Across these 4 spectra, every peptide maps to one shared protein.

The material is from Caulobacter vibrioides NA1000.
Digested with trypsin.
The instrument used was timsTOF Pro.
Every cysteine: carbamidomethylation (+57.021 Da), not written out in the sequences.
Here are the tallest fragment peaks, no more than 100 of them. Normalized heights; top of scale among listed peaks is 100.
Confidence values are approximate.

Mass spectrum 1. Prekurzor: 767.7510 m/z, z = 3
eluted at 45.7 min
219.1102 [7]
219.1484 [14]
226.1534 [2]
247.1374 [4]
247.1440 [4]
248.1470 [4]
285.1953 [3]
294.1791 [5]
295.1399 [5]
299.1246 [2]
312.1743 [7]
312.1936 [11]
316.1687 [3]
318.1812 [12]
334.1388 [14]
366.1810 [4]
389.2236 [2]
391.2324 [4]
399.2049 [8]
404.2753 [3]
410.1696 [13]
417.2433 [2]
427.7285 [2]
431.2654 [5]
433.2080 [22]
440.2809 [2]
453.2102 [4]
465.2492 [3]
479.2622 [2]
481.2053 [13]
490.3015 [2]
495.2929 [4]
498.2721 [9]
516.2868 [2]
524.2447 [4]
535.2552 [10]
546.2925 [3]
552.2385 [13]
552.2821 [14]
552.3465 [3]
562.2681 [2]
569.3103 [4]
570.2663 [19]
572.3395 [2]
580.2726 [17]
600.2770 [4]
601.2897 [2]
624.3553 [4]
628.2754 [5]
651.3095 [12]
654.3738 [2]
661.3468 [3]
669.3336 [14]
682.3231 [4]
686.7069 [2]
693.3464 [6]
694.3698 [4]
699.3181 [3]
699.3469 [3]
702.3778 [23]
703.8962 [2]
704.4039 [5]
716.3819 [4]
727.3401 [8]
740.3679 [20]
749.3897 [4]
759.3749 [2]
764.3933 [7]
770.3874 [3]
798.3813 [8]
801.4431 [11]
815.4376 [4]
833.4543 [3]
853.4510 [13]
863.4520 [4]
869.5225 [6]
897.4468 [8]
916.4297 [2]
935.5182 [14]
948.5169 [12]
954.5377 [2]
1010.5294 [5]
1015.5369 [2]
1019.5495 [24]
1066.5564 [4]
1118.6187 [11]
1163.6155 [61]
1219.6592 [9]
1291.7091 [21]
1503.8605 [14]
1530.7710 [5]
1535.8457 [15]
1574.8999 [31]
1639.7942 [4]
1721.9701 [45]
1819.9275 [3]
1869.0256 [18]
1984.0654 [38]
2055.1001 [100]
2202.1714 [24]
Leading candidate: VFADFFAVLKPGGVLAVEEHR
How sure: 0.99
Explained peaks: 312.1743 -> y2; 570.2663 -> y4; 669.3336 -> y5; 740.3679 -> y6; 853.4510 -> y7; 1066.5564 -> y10; 1163.6155 -> y11; 1291.7091 -> y12; 1503.8605 -> y14; 1574.8999 -> y15; 1721.9701 -> y16; 1869.0256 -> y17; 1984.0654 -> y18; 2055.1001 -> y19; 2202.1714 -> y20; 247.1440 -> b2; 318.1812 -> b3; 433.2080 -> b4; 580.2726 -> b5; 727.3401 -> b6; 798.3813 -> b7; 897.4468 -> b8; 1010.5294 -> b9; 1019.5495 -> y19-NH3++; 562.2681 -> b5-H2O; 716.3819 -> b14-NH3++; 219.1484 -> a2; 552.2821 -> a5; 699.3469 -> a6; 770.3874 -> a7; 226.1534 -> KP internal; 334.1388 -> FAD internal; 366.1810 -> FFA internal; 410.1696 -> DFF internal; 431.2654 -> FAVL internal; 465.2492 -> FFAV internal; 481.2053 -> FADF internal; 495.2929 -> PGGVLA internal

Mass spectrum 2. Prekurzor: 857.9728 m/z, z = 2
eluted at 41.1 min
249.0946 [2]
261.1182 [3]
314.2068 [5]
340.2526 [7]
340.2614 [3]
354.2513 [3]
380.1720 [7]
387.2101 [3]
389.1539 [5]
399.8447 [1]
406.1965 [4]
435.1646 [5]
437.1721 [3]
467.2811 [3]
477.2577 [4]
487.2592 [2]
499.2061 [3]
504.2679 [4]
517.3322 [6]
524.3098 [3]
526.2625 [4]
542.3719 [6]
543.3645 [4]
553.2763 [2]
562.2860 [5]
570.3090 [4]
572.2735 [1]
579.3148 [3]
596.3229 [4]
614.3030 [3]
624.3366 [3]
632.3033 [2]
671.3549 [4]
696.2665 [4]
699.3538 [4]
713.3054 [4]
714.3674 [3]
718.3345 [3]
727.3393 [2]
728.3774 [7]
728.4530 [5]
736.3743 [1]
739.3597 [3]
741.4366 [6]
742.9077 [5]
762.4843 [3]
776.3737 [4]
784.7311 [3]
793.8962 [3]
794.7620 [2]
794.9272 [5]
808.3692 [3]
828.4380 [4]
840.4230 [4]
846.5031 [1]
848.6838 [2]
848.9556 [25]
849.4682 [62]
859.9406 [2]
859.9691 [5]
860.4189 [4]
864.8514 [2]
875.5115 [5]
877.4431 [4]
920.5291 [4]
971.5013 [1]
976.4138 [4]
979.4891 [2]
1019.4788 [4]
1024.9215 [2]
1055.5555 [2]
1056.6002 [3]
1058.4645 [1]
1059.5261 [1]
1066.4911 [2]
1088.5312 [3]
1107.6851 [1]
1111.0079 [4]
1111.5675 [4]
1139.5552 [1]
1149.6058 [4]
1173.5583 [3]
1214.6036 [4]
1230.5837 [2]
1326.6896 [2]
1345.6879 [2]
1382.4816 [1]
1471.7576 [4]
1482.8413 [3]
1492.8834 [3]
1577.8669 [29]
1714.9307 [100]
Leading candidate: HPYESLIFWGLKPK
How sure: 0.99
Explained peaks: 542.3719 -> y5; 728.4530 -> y6; 875.5115 -> y7; 1577.8669 -> y13; 727.3393 -> b6; 840.4230 -> b7; 1173.5583 -> b9; 1230.5837 -> b10; 1471.7576 -> b12; 354.2513 -> y3-H2O; 380.1720 -> b3-H2O; 848.9556 -> precursor-H2O++; 849.4682 -> precursor-NH3++; 1714.9307 -> precursor; 314.2068 -> SLI internal

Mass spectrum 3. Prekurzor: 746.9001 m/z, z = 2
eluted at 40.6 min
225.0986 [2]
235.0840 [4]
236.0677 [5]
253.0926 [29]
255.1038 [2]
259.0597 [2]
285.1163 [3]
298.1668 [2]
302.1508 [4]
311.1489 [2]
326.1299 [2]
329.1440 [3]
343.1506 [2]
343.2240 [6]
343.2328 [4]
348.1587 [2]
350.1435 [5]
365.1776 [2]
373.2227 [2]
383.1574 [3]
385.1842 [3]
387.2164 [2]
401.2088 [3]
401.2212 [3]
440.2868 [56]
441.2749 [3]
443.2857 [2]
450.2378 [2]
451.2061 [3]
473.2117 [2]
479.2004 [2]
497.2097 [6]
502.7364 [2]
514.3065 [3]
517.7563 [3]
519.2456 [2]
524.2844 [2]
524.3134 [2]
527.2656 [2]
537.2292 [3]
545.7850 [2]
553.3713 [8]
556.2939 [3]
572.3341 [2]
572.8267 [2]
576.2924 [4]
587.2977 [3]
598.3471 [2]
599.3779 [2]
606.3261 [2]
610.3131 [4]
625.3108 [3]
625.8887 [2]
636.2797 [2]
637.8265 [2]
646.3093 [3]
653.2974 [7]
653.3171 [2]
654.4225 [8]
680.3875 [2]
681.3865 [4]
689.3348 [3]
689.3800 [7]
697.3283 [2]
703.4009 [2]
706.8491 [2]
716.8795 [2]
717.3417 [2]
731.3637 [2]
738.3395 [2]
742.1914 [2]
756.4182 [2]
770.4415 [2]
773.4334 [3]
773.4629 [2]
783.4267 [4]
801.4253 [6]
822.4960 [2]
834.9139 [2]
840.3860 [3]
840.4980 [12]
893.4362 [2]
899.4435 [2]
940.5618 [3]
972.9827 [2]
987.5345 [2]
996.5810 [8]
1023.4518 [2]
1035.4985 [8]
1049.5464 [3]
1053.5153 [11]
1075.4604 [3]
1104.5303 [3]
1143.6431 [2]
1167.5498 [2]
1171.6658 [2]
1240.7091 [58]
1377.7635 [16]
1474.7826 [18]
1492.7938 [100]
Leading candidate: DHPFGVWTLPPVK
How sure: 0.99
Explained peaks: 343.2328 -> y3; 440.2868 -> y4; 553.3713 -> y5; 654.4225 -> y6; 840.4980 -> y7; 996.5810 -> y9; 1143.6431 -> y10; 572.3341 -> y10++; 1240.7091 -> y11; 1377.7635 -> y12; 689.3800 -> y12++; 253.0926 -> b2; 350.1435 -> b3; 497.2097 -> b4; 653.2974 -> b6; 1053.5153 -> b9; 527.2656 -> b9++; 822.4960 -> y7-H2O; 680.3875 -> y12-H2O++; 235.0840 -> b2-H2O; 479.2004 -> b4-H2O; 1035.4985 -> b9-H2O; 225.0986 -> a2; 625.3108 -> a6; 1492.7938 -> precursor; 302.1508 -> PFG internal; 587.2977 -> PFGVW internal

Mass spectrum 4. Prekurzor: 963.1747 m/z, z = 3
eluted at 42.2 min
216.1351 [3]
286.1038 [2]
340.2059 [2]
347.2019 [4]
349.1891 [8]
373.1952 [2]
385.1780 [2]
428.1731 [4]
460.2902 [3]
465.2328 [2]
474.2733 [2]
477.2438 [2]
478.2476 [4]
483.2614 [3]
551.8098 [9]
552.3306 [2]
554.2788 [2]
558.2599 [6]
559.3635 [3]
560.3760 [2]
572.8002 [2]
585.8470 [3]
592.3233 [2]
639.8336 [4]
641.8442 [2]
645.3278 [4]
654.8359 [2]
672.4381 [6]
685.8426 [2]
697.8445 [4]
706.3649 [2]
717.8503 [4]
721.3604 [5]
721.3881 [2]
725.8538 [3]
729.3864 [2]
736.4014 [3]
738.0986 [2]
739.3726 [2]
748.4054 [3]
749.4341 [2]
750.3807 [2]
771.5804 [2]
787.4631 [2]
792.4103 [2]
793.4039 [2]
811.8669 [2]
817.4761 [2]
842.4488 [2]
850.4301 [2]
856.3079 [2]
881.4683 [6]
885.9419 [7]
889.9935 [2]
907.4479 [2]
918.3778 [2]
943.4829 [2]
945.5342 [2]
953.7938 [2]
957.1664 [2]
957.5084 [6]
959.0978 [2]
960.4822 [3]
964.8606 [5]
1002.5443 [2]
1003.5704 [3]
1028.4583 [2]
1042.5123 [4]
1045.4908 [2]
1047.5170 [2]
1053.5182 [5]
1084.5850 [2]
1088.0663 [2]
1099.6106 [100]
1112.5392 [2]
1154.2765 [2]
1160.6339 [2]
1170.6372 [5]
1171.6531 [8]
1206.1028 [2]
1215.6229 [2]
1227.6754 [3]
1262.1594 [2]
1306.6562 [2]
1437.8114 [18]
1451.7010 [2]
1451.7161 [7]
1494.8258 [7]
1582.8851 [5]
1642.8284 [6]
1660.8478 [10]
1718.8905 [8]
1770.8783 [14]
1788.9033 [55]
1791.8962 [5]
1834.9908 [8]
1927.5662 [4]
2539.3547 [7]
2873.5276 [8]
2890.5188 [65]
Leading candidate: YGKPQFANFGPVSGPLGAPGSADIVLTAR
How sure: 0.99
Explained peaks: 347.2019 -> y3; 460.2902 -> y4; 559.3635 -> y5; 672.4381 -> y6; 787.4631 -> y7; 945.5342 -> y9; 1002.5443 -> y10; 1099.6106 -> y11; 1170.6372 -> y12; 1227.6754 -> y13; 1437.8114 -> y15; 1494.8258 -> y16; 1834.9908 -> y20; 2539.3547 -> y26; 349.1891 -> b3; 721.3604 -> b6; 792.4103 -> b7; 1053.5182 -> b9; 1306.6562 -> b12; 725.8538 -> b14++; 1660.8478 -> b16; 1788.9033 -> b18; 943.4829 -> b19++; 645.3278 -> b12-NH3++; 1642.8284 -> b16-H2O; 850.4301 -> b17-H2O++; 1770.8783 -> b18-H2O; 885.9419 -> b18-H2O++; 1042.5123 -> b22-NH3++; 1206.1028 -> b25-NH3++; 1262.1594 -> b26-H2O++; 957.1664 -> precursor-H2O+++; 957.5084 -> precursor-NH3+++

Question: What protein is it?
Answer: Methyltransferase (CCNA_02340, A0A0H3CA74).

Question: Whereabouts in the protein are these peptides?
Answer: HPYESLIFWGLKPK (50-63), YGKPQFANFGPVSGPLGAPGSADIVLTAR (124-152), VFADFFAVLKPGGVLAVEEHR (167-187), DHPFGVWTLPPVK (233-245).

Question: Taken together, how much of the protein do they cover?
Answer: 77 out of 280 residues (28%).